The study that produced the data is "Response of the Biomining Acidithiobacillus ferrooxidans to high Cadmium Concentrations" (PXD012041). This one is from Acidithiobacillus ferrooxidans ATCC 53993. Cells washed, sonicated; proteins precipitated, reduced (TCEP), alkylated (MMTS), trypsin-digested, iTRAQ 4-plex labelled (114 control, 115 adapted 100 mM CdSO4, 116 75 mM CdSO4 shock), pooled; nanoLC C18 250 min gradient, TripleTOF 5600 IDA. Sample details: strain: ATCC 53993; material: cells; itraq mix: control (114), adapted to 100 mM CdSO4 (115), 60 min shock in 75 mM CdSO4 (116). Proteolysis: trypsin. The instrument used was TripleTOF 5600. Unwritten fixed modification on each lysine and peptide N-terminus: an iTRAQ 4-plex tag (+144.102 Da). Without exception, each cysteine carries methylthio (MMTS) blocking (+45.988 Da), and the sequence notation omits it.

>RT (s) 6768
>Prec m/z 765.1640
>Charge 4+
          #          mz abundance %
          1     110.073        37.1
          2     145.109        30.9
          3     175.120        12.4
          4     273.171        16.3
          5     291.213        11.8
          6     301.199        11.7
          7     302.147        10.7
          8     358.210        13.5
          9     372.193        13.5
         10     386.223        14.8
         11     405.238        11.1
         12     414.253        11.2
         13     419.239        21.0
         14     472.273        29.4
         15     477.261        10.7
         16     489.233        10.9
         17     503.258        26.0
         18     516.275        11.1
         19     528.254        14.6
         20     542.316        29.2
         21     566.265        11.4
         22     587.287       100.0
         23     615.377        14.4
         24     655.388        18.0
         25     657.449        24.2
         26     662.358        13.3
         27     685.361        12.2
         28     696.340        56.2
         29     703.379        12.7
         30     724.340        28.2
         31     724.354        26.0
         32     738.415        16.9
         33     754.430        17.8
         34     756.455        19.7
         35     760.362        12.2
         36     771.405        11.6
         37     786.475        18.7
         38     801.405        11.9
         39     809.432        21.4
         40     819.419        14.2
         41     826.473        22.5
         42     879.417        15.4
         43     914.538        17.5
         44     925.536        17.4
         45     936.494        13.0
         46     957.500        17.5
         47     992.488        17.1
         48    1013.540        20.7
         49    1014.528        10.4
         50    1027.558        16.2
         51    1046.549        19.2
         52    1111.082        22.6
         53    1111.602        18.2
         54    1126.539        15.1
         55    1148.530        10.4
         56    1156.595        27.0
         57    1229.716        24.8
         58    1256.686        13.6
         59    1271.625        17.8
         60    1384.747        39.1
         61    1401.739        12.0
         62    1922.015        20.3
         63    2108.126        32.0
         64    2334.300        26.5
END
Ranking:
1) VGGNDHLLGELNHRGDALMQELKPR (0.99)
Mods: only the fixed ones | Chemical formula: C125[13C]6H217N41[15N]2O39S | Monoisotopic mass: 3056.6182 Da | Precursor mass error: +2.9 ppm | Matched intensity: 39% | Bonds covered: 12 of 24 | Source protein: Uncharacterized protein (DN052_06940, A0A2W1K8J8) | Measured neutral mass: 3056.627 Da | Stretches of unproven order: V1-G2, G3-N4, G9-E10, L11-R14, G15-D16, A17-M19, Q20-E21, L22-P24
Interpreted peaks: 110.073 = imm(H); 145.109 = tag ion; 175.120 = y1; 301.199 = b2; 472.273 = b4; 587.287 = b5; 657.449 = y4; 703.379 = y17^3; 724.354 = b6; 819.419 = b7-H2O; 914.538 = y6; 1111.082 = y18^2; 1229.716 = y9; 1384.747 = y11-NH3; 1401.739 = y11; 1922.015 = y15; 2108.126 = y17; 2334.300 = y19